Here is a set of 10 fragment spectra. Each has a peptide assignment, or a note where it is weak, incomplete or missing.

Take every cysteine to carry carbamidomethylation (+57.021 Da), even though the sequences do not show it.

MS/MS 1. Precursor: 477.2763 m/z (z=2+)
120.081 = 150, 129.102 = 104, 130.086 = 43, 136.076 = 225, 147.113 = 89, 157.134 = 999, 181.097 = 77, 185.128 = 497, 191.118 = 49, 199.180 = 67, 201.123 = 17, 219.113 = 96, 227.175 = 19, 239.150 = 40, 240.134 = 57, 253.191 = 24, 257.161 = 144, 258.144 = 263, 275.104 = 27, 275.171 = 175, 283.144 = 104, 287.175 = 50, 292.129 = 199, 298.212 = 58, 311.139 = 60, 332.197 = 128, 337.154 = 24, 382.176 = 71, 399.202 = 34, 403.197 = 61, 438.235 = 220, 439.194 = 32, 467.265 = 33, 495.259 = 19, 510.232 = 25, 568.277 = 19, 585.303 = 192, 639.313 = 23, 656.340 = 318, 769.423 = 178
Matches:
* ALIAFYQK	99%
Modifications: none; Precursor neutral mass: 952.538 Da
Marked peaks:
  120.081 Imm-F
  129.102 y1-H2O
  130.086 y1-NH3
  136.076 Imm-Y
  147.113 y1
  157.134 a2
  185.128 b2
  191.118 AF-CO internal
  199.180 LI-CO internal
  219.113 AF internal
  227.175 LI internal
  257.161 y2-H2O
  258.144 y2-NH3
  275.171 y2
  283.144 FY-CO internal
  292.129 YQ internal
  298.212 b3
  311.139 FY internal
  332.197 IAF internal
  382.176 AFY internal
  438.235 y3
  439.194 FYQ internal
  495.259 IAFY internal
  510.232 AFYQ internal
  568.277 y4-NH3
  585.303 y4
  639.313 y5-NH3
  656.340 y5
  769.423 y6

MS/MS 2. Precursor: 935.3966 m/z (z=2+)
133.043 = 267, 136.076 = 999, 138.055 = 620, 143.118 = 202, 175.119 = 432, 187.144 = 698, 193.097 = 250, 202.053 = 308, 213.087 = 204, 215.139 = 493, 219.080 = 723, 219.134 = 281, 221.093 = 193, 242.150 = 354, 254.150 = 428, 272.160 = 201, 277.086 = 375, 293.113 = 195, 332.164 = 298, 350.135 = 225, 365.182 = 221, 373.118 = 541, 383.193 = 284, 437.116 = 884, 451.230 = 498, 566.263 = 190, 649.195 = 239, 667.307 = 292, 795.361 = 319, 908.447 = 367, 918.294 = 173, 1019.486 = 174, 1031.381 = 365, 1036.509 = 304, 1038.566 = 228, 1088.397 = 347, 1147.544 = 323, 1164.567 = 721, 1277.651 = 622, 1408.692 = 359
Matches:
* M[+15.9949]ECPDPDGLGYEGLTLS	90%
Modifications: oxidation on M1; Precursor neutral mass: 1868.779 Da
Marked peaks:
  133.043 Imm-C(cam)
  136.076 Imm-Y
  213.087 b2-CH4SO
  219.134 y2
  254.150 GLT-H2O internal
  272.160 GLT internal
  277.086 b2
  350.135 GYE internal
  373.118 b3-CH4SO
  383.193 PDGL internal
  437.116 b3
  649.195 b5
  918.294 b8
  1031.381 b9
  1088.397 b10

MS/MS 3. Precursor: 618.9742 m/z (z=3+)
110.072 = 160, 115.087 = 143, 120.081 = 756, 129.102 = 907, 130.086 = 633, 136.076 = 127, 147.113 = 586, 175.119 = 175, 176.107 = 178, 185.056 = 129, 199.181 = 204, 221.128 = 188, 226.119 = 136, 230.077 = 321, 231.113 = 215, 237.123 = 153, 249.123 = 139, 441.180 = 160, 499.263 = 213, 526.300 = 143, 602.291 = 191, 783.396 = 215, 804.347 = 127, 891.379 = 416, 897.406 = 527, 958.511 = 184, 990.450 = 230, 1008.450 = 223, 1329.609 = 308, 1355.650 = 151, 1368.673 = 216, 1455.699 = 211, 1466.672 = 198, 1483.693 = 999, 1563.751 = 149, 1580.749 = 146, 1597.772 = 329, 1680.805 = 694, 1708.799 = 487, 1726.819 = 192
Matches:
* DNLRPEGDFERPGPQK	90%
Modifications: none; Precursor neutral mass: 1853.901 Da
Marked peaks:
  120.081 Imm-F
  129.102 y1-H2O
  130.086 y1-NH3
  147.113 y1
  226.119 PQ internal
  230.077 b2
  499.263 b4
  526.300 y5
  897.406 b8
  958.511 y8
  1329.609 b11
  1455.699 a13
  1466.672 b13-NH3
  1483.693 b13
  1580.749 b14
  1680.805 a15
  1708.799 b15

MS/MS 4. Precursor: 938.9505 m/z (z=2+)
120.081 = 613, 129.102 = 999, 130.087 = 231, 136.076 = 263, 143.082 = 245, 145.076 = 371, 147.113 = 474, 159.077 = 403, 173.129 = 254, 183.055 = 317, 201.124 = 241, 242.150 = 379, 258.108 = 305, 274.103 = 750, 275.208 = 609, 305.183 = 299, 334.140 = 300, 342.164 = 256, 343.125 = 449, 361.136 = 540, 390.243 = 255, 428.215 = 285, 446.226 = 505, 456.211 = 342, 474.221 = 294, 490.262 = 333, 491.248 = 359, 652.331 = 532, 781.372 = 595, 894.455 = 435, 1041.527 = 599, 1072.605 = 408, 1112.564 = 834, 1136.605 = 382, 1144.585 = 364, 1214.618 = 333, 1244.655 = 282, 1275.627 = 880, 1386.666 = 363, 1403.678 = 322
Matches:
* TGDSLQYAFIEFDDKK	99%
Modifications: none; Precursor neutral mass: 1875.886 Da
Marked peaks:
  120.081 Imm-F
  129.102 y1-H2O
  130.087 y1-NH3
  136.076 Imm-Y
  147.113 y1
  159.077 b2
  173.129 SL-CO internal
  201.124 SL internal
  242.150 LQ internal
  274.103 b3
  275.208 y2
  343.125 b4-H2O
  361.136 b4
  446.226 a5
  456.211 b5-H2O
  474.221 b5
  652.331 y5
  781.372 y6
  894.455 y7
  1041.527 y8
  1112.564 y9
  1275.627 y10
  1386.666 y11-NH3
  1403.678 y11

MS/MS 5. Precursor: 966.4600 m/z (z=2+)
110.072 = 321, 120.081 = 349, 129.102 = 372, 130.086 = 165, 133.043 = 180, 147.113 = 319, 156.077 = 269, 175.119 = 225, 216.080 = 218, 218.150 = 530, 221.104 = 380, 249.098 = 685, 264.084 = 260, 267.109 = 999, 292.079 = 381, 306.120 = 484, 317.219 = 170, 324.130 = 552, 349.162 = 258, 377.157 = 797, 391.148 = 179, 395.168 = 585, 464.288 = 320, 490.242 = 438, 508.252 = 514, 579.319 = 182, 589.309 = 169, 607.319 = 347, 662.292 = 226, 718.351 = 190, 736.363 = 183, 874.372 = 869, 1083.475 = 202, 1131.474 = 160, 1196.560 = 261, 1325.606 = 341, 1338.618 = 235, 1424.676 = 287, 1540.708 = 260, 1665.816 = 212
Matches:
* EHGALVELNCETDFVAK	99%
Modifications: only the fixed ones; Precursor neutral mass: 1930.905 Da
Marked peaks:
  110.072 Imm-H
  120.081 Imm-F
  129.102 y1-H2O
  130.086 y1-NH3
  133.043 Imm-C(cam)
  147.113 y1
  218.150 y2
  249.098 b2-H2O
  267.109 b2
  306.120 b3-H2O
  317.219 y3
  324.130 b3
  377.157 b4-H2O
  395.168 b4
  464.288 y4
  490.242 b5-H2O
  508.252 b5
  579.319 y5
  589.309 b6-H2O
  607.319 b6
  718.351 b7-H2O
  736.363 b7
  1083.475 y9
  1196.560 y10
  1325.606 y11
  1424.676 y12
  1665.816 y15

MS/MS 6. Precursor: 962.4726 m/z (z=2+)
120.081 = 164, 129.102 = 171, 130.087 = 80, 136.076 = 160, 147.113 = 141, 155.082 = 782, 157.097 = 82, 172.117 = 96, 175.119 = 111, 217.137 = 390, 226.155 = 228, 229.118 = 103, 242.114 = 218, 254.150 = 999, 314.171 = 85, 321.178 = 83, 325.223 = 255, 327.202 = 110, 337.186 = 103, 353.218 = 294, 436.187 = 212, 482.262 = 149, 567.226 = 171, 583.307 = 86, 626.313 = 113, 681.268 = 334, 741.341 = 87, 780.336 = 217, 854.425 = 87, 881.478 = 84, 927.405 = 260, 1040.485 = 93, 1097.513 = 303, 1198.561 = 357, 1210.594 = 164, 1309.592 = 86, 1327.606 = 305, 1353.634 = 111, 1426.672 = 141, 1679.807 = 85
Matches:
* MIPGVVETGLFVNMCEK	99%
Modifications: only the fixed ones; Precursor neutral mass: 1922.931 Da
Marked peaks:
  120.081 Imm-F
  129.102 y1-H2O
  130.087 y1-NH3
  147.113 y1
  155.082 PG internal
  157.097 GV internal
  217.137 a2
  229.118 VE internal
  254.150 PGV internal
  353.218 PGVV internal
  436.187 y3
  482.262 PGVVE internal
  567.226 y4
  583.307 PGVVET internal
  681.268 y5
  780.336 y6
  927.405 y7
  1040.485 y8
  1097.513 y9
  1198.561 y10
  1309.592 y11-H2O
  1327.606 y11
  1426.672 y12
  1679.807 y15

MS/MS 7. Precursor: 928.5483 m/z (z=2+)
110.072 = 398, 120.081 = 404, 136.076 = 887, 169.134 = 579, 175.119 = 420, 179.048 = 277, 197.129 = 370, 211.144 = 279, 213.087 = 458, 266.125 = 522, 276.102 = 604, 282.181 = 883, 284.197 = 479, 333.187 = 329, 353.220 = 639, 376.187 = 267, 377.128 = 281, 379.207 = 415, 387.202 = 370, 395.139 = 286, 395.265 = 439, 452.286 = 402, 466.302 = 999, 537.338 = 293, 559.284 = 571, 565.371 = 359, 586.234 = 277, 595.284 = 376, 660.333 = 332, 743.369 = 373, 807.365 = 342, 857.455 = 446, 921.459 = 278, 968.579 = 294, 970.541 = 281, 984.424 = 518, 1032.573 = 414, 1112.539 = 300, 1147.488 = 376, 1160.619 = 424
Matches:
* GLLVTVIQPITSQM[+15.9949]VIK	60%
Precursor neutral mass: 1855.082 Da
Marked peaks:
  284.197 b3
  466.302 b5-H2O
  565.371 b6-H2O
  968.579 y9-CH4SO
  1032.573 y9
  1160.619 y10

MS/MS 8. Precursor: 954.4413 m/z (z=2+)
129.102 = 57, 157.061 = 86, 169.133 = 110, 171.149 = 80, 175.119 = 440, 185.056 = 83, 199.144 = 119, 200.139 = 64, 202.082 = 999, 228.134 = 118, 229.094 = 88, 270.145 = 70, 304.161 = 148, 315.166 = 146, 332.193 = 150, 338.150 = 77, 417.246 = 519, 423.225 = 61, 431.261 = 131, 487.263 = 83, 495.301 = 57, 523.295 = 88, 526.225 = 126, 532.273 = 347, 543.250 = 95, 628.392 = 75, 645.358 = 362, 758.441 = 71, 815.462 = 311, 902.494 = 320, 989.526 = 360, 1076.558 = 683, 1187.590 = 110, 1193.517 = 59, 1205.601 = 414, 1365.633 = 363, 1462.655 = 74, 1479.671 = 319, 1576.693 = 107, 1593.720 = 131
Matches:
* SNINNCESSSGILDLER	99%
Modifications: only the fixed ones; Precursor neutral mass: 1906.868 Da
Marked peaks:
  175.119 y1
  185.056 b2-NH3
  200.139 NI-CO internal
  202.082 b2
  228.134 NI internal
  229.094 NN internal
  304.161 y2
  315.166 b3
  417.246 y3
  526.225 b5-NH3
  532.273 y4
  543.250 b5
  645.358 y5
  758.441 y6
  815.462 y7
  902.494 y8
  989.526 y9
  1076.558 y10
  1187.590 y11-H2O
  1205.601 y11
  1365.633 y12
  1462.655 y13-NH3
  1479.671 y13
  1576.693 y14-NH3
  1593.720 y14

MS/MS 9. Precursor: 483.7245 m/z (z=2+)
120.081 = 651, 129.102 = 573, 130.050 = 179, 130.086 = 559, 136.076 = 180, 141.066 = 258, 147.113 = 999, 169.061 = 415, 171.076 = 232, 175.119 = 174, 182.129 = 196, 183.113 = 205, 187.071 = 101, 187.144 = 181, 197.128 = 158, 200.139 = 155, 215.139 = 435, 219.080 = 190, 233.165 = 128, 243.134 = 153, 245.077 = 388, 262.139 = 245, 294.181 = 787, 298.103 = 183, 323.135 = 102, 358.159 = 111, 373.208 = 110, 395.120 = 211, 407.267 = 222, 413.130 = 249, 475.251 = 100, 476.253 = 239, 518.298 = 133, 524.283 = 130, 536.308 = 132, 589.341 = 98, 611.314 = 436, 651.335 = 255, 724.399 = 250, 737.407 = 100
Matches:
* EGEDELFK	99%
Modifications: none; Source protein: NADH dehydrogenase [ubiquinone] 1 beta subcomplex subunit 9 (LOC118277210, A0A2H1WY34); Precursor neutral mass: 965.434 Da
Marked peaks:
  120.081 Imm-F
  129.102 y1-H2O
  130.086 y1-NH3
  147.113 y1
  169.061 b2-H2O
  187.071 b2
  215.139 EL-CO internal
  243.134 EL internal
  245.077 ED internal
  294.181 y2
  298.103 b3-H2O
  358.159 DEL internal
  407.267 y3
  413.130 b4-H2O
  518.298 y4-H2O
  536.308 y4
  651.335 y5

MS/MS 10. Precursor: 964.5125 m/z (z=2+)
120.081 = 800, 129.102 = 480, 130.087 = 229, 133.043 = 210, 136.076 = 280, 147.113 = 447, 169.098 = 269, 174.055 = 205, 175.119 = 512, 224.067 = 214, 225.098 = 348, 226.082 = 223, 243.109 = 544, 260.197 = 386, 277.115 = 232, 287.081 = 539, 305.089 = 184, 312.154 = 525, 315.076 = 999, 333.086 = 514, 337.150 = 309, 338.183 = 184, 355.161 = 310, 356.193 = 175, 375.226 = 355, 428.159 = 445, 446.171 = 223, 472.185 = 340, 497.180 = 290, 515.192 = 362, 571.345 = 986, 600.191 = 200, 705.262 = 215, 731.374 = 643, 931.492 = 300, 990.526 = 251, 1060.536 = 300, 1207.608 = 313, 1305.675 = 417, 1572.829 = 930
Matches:
* QNLPAVTVDTLELLMDR	90%
Modifications: none; Precursor neutral mass: 1927.010 Da
Marked peaks:
  175.119 y1
  225.098 b2-H2O
  226.082 b2-NH3
  243.109 b2
  338.183 b3-H2O
  356.193 b3
  990.526 y8
  1305.675 y11
  1572.829 y14

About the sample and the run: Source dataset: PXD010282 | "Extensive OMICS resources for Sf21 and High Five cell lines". The study covers Spodoptera frugiperda and Trichoplusia ni. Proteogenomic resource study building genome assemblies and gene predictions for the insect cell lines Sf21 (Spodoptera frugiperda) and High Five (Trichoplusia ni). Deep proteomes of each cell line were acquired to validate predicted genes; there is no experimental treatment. Cell pellets lysed by sonication in RapiGest, reduced/alkylated, TCA precipitated, LysC/trypsin digested, HLB desalted, offline high-pH RP fractionation into 10 pooled fractions; nanoLC-MS/MS DDA HCD on Orbitrap Fusion Lumos. The digest was prepared with trypsin. The peak lists were processed by MaxQuant, which moves fragments of known charge to their 1+ m/z.